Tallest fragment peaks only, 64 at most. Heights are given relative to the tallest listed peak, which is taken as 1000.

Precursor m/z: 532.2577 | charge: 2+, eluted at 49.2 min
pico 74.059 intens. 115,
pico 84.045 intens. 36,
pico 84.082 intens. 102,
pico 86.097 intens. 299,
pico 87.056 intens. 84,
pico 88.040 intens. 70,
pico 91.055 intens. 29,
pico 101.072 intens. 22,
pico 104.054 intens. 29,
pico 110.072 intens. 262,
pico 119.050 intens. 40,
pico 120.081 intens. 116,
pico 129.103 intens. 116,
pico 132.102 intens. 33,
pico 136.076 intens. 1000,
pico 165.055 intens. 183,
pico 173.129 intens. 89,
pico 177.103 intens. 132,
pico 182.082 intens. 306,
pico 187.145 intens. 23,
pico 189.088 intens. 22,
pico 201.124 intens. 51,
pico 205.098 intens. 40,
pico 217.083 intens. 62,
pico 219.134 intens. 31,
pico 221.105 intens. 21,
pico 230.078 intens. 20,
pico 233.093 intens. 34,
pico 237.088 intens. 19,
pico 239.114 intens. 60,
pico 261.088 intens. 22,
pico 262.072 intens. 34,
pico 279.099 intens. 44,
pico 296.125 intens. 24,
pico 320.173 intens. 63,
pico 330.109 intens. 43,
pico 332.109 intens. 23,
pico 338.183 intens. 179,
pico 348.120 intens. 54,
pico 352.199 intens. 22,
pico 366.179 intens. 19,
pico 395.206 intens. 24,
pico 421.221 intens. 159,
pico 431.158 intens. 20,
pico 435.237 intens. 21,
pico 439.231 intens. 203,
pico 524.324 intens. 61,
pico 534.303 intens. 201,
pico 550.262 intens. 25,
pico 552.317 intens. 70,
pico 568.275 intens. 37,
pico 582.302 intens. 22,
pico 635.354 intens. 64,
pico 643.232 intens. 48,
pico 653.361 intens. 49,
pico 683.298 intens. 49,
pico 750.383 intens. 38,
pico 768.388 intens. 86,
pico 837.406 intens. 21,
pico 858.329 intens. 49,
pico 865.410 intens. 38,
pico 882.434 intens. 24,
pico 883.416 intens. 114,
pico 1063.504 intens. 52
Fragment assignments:
y1: 182.08
y2: 296.13
b2: 201.12
b3: 338.18
b4: 439.23
b5: 552.32
b6: 653.36
b7: 768.39
b8: 882.43
y2-17: 279.10
b3-18: 320.17
b4-18: 421.22
b5-18: 534.30
b6-18: 635.35
b7-18: 750.38
b8-17: 865.41
a2: 173.13
a5: 524.32
precursor: 1063.50
int(TD-28): 189.09
int(TD): 217.08
int(HT-18): 221.11
int(DN): 230.08
int(HT): 239.11
int(IHT): 352.20
imm. T: 74.06
imm. L/I: 86.10
imm. N: 87.06
imm. D: 88.04
imm. H: 110.07
imm. Y: 136.08
Interpretation: SIHTITDNY
Probability: 0.99
Modified residues: none | Calculated mass: 1062.4982 Da | Precursor mass error: +2.5 ppm | Protein match: Phosphatidylinositol N-acetylglucosaminyltransferase subunit P (PIGP, P57054) | Measured neutral mass: 1062.501 Da

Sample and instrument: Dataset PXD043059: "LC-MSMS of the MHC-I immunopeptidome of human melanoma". The sample comes from Homo sapiens. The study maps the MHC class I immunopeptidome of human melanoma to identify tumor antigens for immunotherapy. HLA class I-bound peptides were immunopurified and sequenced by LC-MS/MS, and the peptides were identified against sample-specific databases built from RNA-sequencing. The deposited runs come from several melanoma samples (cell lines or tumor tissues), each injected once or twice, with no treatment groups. Sample details: extract: MHC class I immunoprecipitated peptides. No protease step here; the peptides were measured undigested. Instrument of acquisition: orbitrap.